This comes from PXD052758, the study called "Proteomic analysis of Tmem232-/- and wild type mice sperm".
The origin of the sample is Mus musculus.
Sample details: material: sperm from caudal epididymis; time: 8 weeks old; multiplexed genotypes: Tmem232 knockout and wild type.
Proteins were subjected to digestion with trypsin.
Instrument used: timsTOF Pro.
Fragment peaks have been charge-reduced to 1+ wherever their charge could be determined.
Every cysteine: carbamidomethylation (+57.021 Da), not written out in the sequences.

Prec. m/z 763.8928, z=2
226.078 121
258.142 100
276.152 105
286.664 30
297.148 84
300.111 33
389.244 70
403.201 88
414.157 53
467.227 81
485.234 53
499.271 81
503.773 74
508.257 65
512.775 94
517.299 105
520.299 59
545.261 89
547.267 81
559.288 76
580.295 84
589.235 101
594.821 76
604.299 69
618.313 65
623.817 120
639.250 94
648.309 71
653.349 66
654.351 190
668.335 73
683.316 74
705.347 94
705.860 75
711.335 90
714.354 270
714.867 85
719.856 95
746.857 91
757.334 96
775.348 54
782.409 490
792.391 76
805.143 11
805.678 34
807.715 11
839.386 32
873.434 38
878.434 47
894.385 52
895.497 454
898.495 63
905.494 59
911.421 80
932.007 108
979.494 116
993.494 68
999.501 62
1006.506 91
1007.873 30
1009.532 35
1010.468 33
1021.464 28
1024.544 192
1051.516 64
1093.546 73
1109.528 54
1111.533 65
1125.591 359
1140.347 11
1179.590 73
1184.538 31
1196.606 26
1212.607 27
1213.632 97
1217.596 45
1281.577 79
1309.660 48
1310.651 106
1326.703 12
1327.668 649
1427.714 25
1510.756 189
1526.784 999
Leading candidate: VTNSTELQHQLEK
P(correct): 99%
Other candidates: none close
Elemental formula: C64H107N19O24
Precursor mass error: -1.7 ppm
Explained intensity: 44%
From protein: Early endosome antigen 1 (Eea1, Q8BL66)
Protein positions: 473-485
Protein's organism: Mus musculus
Precursor neutral mass: 1525.771 Da
Order not fixed by the main ion series: T2-N3, E12-K13
Peak labels: y2 at 276.152; y3 at 389.244; y4 at 517.299; y5 at 654.351; y6 at 782.409; y7 at 895.497; y8 at 1024.544; y8(2+) at 512.775; y9 at 1125.591; y10 at 1212.607; y12 at 1427.714; y12(2+) at 714.354; b8 at 873.434; y2-H2O at 258.142; y8-H2O(2+) at 503.773; y11-NH3 at 1309.660; y12-H2O(2+) at 705.347; y12-NH3(2+) at 705.860; b5-H2O at 485.234; parent at 1526.784